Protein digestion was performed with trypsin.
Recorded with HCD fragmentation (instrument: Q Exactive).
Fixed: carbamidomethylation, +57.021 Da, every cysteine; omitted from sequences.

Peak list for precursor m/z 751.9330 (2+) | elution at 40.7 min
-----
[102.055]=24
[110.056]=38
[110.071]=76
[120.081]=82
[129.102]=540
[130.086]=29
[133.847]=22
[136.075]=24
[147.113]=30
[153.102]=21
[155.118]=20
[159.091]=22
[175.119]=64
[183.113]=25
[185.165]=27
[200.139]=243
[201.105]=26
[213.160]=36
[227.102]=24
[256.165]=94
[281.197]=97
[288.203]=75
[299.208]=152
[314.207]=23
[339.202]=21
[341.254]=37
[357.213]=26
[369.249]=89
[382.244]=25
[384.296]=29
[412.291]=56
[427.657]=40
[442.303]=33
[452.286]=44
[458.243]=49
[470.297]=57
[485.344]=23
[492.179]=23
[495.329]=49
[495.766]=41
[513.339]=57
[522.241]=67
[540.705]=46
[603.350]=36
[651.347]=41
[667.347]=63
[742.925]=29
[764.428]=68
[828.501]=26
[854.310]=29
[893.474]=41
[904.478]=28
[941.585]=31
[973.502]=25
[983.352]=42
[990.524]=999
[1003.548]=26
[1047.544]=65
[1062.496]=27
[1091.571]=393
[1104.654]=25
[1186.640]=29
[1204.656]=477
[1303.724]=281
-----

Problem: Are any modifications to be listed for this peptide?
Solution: Negative.

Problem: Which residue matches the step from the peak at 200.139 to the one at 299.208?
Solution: The gap amounts to 99.069; the matching residue is valine (V) at residue mass 99.068.

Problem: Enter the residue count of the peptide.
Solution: Residues: 13.

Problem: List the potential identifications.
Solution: AKVLTPELYAELR (firm, 99%)

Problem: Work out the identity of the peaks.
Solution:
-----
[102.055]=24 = immonium E
[110.056]=38 = unassigned
[110.071]=76 = unassigned
[120.081]=82 = unassigned
[129.102]=540 = unassigned
[130.086]=29 = unassigned
[133.847]=22 = unassigned
[136.075]=24 = immonium Y
[147.113]=30 = unassigned
[153.102]=21 = unassigned
[155.118]=20 = unassigned
[159.091]=22 = unassigned
[175.119]=64 = y1
[183.113]=25 = b2-NH3
[185.165]=27 = VL-CO internal
[200.139]=243 = b2
[201.105]=26 = unassigned
[213.160]=36 = VL internal
[227.102]=24 = PE internal
[256.165]=94 = unassigned
[281.197]=97 = b3-H2O
[288.203]=75 = y2
[299.208]=152 = b3
[314.207]=23 = VLT internal
[339.202]=21 = unassigned
[341.254]=37 = KVL internal
[357.213]=26 = unassigned
[369.249]=89 = unassigned
[382.244]=25 = unassigned
[384.296]=29 = a4
[412.291]=56 = b4
[427.657]=40 = unassigned
[442.303]=33 = KVLT internal
[452.286]=44 = unassigned
[458.243]=49 = unassigned
[470.297]=57 = unassigned
[485.344]=23 = a5
[492.179]=23 = unassigned
[495.329]=49 = b5-H2O
[495.766]=41 = y8^2
[513.339]=57 = b5
[522.241]=67 = unassigned
[540.705]=46 = unassigned
[603.350]=36 = unassigned
[651.347]=41 = y5
[667.347]=63 = unassigned
[742.925]=29 = parent-H2O^2
[764.428]=68 = y6
[828.501]=26 = unassigned
[854.310]=29 = unassigned
[893.474]=41 = y7
[904.478]=28 = unassigned
[941.585]=31 = unassigned
[973.502]=25 = y8-NH3
[983.352]=42 = unassigned
[990.524]=999 = y8
[1003.548]=26 = unassigned
[1047.544]=65 = unassigned
[1062.496]=27 = unassigned
[1091.571]=393 = y9
[1104.654]=25 = unassigned
[1186.640]=29 = y10-H2O
[1204.656]=477 = y10
[1303.724]=281 = y11
-----

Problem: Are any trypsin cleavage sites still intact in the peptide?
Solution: 1: after K2.

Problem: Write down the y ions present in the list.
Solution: y1, y2, y5, y6, y7, y8, y9, y10 and y11.